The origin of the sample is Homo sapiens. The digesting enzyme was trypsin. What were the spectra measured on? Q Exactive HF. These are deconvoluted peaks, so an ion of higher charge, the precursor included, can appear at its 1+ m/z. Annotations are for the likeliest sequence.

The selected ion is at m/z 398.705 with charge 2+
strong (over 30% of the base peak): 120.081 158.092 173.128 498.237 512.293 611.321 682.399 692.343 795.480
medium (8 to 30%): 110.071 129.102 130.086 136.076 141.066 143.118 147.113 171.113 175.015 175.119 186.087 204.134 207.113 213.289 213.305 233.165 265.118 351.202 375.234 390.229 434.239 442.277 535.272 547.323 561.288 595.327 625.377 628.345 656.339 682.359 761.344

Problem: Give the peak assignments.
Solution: y1 147.113 | y2 204.134 | y3 351.202 | y4 498.237 | y5 611.321 | y6 682.359 | b2 186.087 | y1-18 129.102 | y1-17 130.086 | y4-64 434.239 | y5-64 547.323 | a2 158.092 | Imm-F 120.081

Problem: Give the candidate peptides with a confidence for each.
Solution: NAIM(ox)FGK, probability 99%

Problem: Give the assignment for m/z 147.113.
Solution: The signal at m/z 147.113 is annotated y1: the last residue (K), charge 1+.

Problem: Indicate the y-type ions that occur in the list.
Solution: y1, y2, y3, y4, y5 and y6.